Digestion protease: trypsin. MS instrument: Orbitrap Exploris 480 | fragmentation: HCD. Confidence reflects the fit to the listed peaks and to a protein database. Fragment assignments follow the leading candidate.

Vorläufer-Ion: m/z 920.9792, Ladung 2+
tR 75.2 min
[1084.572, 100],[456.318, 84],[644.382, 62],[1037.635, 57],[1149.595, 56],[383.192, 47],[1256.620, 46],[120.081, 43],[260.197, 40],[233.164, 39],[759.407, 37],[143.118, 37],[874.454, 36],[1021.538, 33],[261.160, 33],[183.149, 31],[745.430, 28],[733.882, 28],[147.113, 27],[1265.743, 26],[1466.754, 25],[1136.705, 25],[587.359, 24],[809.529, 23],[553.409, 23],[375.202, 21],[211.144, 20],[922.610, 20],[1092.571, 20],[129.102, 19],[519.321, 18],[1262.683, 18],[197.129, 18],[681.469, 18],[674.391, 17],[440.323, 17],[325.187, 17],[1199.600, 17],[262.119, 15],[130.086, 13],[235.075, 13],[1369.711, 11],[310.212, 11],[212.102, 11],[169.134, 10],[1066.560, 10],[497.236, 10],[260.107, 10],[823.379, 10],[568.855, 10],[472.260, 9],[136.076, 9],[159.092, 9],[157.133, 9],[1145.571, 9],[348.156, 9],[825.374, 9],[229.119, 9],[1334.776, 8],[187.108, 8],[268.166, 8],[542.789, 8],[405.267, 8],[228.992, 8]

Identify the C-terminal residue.
Lysine (K).

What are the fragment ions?
147.113	y(1) +K
260.197	y(2) +I
587.359	y(5) +PMV
644.382	y(6) +G
759.407	y(7) +N[Deamidated]
1084.572	y(10) +PLD
542.789	y(10)²⁺
1199.600	y(11) +D
1256.620	y(12) +G
1369.711	y(13) +L
1466.754	y(14) +P
733.882	y(14)²⁺
261.160	b(2) +IF
375.202	b(3) +N
472.260	b(4) +P
129.102	y(1)-H2O
130.086	y(1)-NH3
1066.560	y(10)-H2O
233.164	a(2)
268.166	int. PLG
325.187	int. NPL
383.192	int. PLGD
120.081	imm. F

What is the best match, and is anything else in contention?
IFNPLGDPLDN[Deamidated]GPMVIK
Confidence: near certain